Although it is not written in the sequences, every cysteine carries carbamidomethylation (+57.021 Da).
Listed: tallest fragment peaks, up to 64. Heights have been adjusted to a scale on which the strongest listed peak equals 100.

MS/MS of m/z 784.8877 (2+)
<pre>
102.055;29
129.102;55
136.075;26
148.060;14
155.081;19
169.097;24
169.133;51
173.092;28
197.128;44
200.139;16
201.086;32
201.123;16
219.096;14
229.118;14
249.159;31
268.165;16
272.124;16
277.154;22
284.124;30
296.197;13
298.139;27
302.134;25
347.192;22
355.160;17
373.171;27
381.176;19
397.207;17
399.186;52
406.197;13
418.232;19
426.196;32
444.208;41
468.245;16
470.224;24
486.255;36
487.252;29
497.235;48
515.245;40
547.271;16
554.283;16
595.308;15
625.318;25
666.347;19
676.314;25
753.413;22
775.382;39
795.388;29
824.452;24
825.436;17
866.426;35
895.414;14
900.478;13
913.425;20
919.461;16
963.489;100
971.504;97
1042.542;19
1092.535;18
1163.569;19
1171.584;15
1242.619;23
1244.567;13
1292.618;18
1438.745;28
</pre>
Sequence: YLEAEPGDYITAAR [good, 90%]
Monoisotopic mass: 1567.7518 Da; Matched intensity: 16%; Cleavages seen: 4 of 13; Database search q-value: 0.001; Stretches of unproven order: Y1-L2, P6-R14
Peak identities: immonium E = 102.055, immonium Y = 136.075, a2 = 249.159, b2 = 277.154, b3 = 406.197, y9 = 963.489, y10 = 1092.535, y11 = 1163.569, y12 = 1292.618
Probable co-eluting peptide: ATEAAAPAETPVAEAPVVEEAKAE [z=3] - y1 = 148.060, b2 = 173.092, y2 = 219.096, b3 = 302.134, y3 = 347.192, b4 = 373.171, y4 = 418.232, b5 = 444.208, b6 = 515.245, y5 = 547.271, y6 = 676.314, y7 = 775.382, b10 = 913.425, y9 = 971.504, y10 = 1042.542, y11 = 1171.584, y12 = 1242.619, y14 = 1438.745

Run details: Cleaved with trypsin. Precursors were fragmented using HCD; instrument: Orbitrap Exploris 480.